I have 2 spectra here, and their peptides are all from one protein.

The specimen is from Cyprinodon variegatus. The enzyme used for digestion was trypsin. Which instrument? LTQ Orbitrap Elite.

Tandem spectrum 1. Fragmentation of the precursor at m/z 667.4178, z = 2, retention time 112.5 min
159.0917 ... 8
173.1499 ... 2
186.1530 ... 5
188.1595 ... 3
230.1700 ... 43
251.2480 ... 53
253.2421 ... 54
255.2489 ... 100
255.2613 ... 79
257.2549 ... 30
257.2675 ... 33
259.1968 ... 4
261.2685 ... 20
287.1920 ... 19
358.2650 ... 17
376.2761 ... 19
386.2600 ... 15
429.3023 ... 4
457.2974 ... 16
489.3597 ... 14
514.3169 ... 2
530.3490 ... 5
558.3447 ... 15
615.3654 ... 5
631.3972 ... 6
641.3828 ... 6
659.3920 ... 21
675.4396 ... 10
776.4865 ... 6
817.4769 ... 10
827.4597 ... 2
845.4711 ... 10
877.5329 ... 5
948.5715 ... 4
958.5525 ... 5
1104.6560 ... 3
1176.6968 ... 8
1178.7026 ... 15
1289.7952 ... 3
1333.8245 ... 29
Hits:
1. (+229.16)-GVATTWLK(+229.16)	high
Fragment annotation: 159.0917 Imm-W, 230.1700 cleaved tag, 259.1968 a(1), 287.1920 b(1), 358.2650 a(2), 376.2761 y(1), 386.2600 b(2), 429.3023 a(3), 457.2974 b(3), 489.3597 y(2), 530.3490 a(4), 558.3447 b(4), 631.3972 a(5), 641.3828 b(5)-18, 659.3920 b(5), 675.4396 y(3), 776.4865 y(4), 817.4769 a(6), 827.4597 b(6)-18, 845.4711 b(6), 877.5329 y(5), 948.5715 y(6), 958.5525 b(7), 1333.8245 parent

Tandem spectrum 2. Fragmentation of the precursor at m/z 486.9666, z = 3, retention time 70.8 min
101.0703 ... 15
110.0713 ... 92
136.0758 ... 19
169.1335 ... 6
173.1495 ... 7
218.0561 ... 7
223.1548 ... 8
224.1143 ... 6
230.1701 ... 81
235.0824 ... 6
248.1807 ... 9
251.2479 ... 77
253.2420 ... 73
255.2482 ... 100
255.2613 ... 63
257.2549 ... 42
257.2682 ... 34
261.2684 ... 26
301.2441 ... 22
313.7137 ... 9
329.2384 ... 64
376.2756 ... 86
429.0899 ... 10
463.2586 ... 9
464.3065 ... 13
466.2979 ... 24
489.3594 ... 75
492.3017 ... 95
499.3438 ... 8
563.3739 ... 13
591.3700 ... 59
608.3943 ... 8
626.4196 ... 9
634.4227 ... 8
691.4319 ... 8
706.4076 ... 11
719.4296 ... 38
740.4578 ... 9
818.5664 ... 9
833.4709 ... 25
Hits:
1. (+229.16)-VYVQNHLK(+229.16)	high
Fragment annotation: 101.0703 Imm-Q, 110.0713 Imm-H, 136.0758 Imm-Y, 230.1701 cleaved tag, 301.2441 a(1), 313.7137 y(3)^2+, 329.2384 b(1), 376.2756 y(1), 464.3065 a(2), 489.3594 y(2), 492.3017 b(2), 563.3739 a(3), 591.3700 b(3), 626.4196 y(3), 691.4319 a(4), 719.4296 b(4), 740.4578 y(4), 833.4709 b(5)

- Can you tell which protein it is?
  NADPH--cytochrome P450 reductase (POR, A0A3Q2CN51).

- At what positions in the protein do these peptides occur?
  GVATTWLK (489-496), VYVQNHLK (601-608).

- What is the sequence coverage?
  Out of 676 residues, 16; that is 2%.